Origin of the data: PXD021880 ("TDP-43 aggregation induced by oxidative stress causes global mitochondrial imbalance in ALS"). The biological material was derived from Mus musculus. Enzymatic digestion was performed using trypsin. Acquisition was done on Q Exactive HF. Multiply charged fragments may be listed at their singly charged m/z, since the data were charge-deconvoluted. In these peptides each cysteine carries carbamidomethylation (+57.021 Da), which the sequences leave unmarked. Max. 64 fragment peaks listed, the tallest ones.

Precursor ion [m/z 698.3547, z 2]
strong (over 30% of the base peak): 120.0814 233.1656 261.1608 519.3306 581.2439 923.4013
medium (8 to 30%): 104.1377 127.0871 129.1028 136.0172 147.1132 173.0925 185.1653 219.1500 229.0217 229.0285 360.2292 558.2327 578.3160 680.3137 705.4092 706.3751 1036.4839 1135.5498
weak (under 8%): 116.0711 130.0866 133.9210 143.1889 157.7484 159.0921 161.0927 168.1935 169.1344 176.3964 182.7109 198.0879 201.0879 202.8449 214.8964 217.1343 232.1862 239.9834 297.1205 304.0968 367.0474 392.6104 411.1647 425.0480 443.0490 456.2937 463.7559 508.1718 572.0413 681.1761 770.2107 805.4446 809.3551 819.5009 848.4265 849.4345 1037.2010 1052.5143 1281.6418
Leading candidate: LFVINEVCE(+14.02)MK (prob. 85%)
Modifications: methylation on E9; Chemical formula: C62H102N14O18S2; Mass error: +0.8 ppm; Matched intensity: 53%; Backbone bonds with an ion: 7 of 10; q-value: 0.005; From protein: Ribosome biogenesis protein BRX1 homolog (Brix1, Q9DCA5); Measured neutral mass: 1394.695 Da; Order taken from the database: L1-F2, C8-M10
Ion assignments:
| m/z | ion |
|---|---|
| 147.1132 | y1 |
| 581.2439 | y4 |
| 680.3137 | y5 |
| 809.3551 | y6 |
| 923.4013 | y7 |
| 1036.4839 | y8 |
| 1135.5498 | y9 |
| 261.1608 | b2 |
| 360.2292 | b3 |
| 129.1028 | y1-H2O |
| 130.0866 | y1-NH3 |
| 233.1656 | a2 |
| 304.0968 | int CE(+14.02) |
| 120.0814 | imm(F) |